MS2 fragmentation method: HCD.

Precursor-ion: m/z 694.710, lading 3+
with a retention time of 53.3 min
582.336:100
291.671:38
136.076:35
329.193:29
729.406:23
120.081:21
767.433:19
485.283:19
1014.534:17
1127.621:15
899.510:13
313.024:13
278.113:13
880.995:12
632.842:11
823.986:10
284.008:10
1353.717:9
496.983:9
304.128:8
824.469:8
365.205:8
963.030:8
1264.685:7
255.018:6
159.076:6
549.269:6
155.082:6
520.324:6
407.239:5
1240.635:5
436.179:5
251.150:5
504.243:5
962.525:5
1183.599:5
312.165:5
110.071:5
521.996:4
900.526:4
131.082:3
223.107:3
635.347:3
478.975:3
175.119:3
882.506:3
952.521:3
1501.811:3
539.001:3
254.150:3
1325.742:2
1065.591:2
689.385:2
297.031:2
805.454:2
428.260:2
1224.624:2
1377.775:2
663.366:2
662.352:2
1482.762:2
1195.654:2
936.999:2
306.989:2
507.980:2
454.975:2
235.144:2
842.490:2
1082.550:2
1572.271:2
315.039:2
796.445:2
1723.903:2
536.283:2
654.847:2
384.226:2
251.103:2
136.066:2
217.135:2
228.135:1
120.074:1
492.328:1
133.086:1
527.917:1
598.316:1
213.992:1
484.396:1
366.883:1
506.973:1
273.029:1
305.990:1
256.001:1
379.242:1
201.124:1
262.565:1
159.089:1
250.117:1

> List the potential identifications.
ASYNLGVLHLDGIFPGVPGR
Estimated confidence: 0.99

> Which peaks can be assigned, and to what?
110.071,imm(H)
120.081,imm(F)
131.082,a2
136.076,imm(Y)
155.082,PG internal
159.076,b2
175.119,y1
223.107,SY-CO internal
228.135,NL internal
250.117,YN-CO internal
251.103,SY internal
251.150,LH internal
254.150,PGV internal
278.113,YN internal
291.671,y6++
304.128,b3-H2O
312.165,y3-NH3
329.193,y3
365.205,y7++
384.226,NLGV internal
407.239,GVLH internal
428.260,y4
436.179,b4
485.283,y5
549.269,b5
582.336,y6
632.842,y12++
689.385,y13++
729.406,y7
767.433,y15++
842.490,y8
880.995,y17++
899.510,y9
962.525,y18++
963.030,y18++ 13C
1014.534,y10
1127.621,y11
1183.599,b11
1240.635,b12
1264.685,y12
1353.717,b13
1377.775,y13
1482.762,b14-H2O

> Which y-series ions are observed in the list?
y1, y3, y4, y5, y6, y7, y8, y9, y10, y11, y12, y13, y15, y17 and y18.

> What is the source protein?
Protein sel-1 homolog 3 (SEL1L3, Q68CR1), residues 798 to 817.